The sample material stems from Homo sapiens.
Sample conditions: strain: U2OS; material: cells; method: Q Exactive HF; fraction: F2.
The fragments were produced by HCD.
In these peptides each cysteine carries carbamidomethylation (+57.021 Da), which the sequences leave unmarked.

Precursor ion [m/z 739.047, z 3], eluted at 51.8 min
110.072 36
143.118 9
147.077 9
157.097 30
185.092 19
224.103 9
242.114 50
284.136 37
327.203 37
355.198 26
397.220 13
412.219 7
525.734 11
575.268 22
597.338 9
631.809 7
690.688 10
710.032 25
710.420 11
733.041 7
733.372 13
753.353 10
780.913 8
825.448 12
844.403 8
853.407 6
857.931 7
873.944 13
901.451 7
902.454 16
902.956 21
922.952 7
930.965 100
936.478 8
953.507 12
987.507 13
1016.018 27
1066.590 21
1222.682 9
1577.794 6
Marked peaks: imm H (110.072) | y1 (147.077) | a2 (157.097) | b2 (185.092) | b3-H2O (224.103) | b3 (242.114) | y2 (284.136) | a4 (327.203) | b4 (355.198) | y3 (397.220) | b5 (412.219) | b13 2+ (525.734) | b14 2+ (575.268) | y5 (597.338) | b15 2+ (631.809) | y22 3+ (710.032) | y6 (710.420) | prec-H2O 3+ (733.041) | prec-NH3 3+ (733.372) | b17 2+ (753.353) | y15 2+ (780.913) | y7 (825.448) | b19-H2O 2+ (844.403) | b19 2+ (853.407) | y17 2+ (873.944) | y18 2+ (902.454) | y18 2+ M+1 (902.956) | y19 2+ (930.965) | y8-NH3 (936.478) | y8 (953.507) | y20 2+ (987.507) | y21 2+ (1016.018) | y9 (1066.590) | y11 (1222.682)
Ranking:
  SPGLGGGEGGSHGVIQDLSILHQ (0.99)
Mods: none
Calculated mass: 2214.1029 Da
Intensity explained: 93%
Taxon: Homo sapiens
Precursor neutral mass: 2214.119 Da
Residues whose order the peaks leave open: G7-E8, G9-H12